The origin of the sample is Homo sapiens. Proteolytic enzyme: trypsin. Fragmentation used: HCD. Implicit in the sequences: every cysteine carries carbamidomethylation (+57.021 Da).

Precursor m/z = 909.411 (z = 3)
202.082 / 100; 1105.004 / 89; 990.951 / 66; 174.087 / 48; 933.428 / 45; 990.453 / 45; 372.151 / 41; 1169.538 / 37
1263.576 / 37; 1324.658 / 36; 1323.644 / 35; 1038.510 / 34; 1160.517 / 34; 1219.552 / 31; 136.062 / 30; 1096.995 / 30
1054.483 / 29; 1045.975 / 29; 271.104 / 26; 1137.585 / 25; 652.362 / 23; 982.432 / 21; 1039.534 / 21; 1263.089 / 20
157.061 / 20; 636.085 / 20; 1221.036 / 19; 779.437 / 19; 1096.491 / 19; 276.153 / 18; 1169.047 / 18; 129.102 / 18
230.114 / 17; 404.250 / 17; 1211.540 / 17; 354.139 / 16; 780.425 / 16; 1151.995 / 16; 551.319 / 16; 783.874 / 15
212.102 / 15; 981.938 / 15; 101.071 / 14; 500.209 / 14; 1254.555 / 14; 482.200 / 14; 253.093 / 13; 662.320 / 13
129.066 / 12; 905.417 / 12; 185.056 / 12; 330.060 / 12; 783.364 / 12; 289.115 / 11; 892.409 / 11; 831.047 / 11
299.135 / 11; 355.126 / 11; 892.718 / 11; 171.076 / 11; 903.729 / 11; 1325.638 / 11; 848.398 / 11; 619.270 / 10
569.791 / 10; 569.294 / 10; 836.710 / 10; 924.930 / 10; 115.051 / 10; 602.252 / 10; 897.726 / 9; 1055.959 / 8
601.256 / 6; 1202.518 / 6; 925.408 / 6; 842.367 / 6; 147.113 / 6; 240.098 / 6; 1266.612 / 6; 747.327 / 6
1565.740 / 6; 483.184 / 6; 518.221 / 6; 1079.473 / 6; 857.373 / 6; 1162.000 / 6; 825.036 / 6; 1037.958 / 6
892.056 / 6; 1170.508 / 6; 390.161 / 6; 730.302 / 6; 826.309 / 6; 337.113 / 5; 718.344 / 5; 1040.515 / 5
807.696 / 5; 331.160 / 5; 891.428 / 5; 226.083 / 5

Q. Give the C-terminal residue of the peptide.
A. K = lysine.

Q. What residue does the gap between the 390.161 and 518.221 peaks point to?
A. The difference is 128.060, which corresponds to glutamine (Q), residue mass 128.059.

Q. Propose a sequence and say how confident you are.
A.
1. NSSTQTQNGNENQGEVEEQTFKEK - 99%

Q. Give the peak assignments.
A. 101.071 (Imm-Q) | 129.102 (y1-H2O+) | 147.113 (y1+) | 174.087 (a2+) | 185.056 (b2-NH3+) | 202.082 (b2+) | 212.102 (TQ-H2O internal) | 230.114 (TQ internal) | 271.104 (b3-H2O+) | 276.153 (y2+) | 289.115 (b3+) | 331.160 (TQT internal) | 372.151 (b4-H2O+) | 390.161 (b4+) | 404.250 (y3+) | 500.209 (b5-H2O+) | 518.221 (b5+) | 551.319 (y4+) | 569.294 (y9++) | 569.791 (y9++ isotope) | 601.256 (b6-H2O+) | 619.270 (b6+) | 652.362 (y5+) | 662.320 (y11++) | 730.302 (b7-NH3+) | 747.327 (b7+) | 780.425 (y6+) | 903.729 (prec-NH3+++) | 933.428 (y16++) | 981.938 (y17-NH3++) | 982.432 (y17-NH3++ isotope) | 990.453 (y17++) | 990.951 (y17++ isotope) | 1038.510 (y8+) | 1045.975 (y18-NH3++) | 1054.483 (y18++) | 1096.491 (y19-NH3++) | 1096.995 (y19-NH3++ isotope) | 1105.004 (y19++) | 1137.585 (y9+) | 1160.517 (y20-NH3++) | 1169.047 (y20++) | 1219.552 (y21++) | 1254.555 (y22-NH3++) | 1263.089 (y22++) | 1266.612 (y10+) | 1323.644 (y11+) | 1324.658 (y11+ isotope) | 1565.740 (y13+)

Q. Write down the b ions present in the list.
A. b2, b3, b4, b5, b6 and b7.

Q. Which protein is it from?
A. A-kinase anchor protein 9 (AKAP9, Q99996), residues 1680 to 1703.

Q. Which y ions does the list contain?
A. y1, y2, y3, y4, y5, y6, y8, y9, y10, y11, y13, y16, y17, y18, y19, y20, y21 and y22.

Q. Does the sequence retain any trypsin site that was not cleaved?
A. Missed cleavages: 1; C-terminal to K22.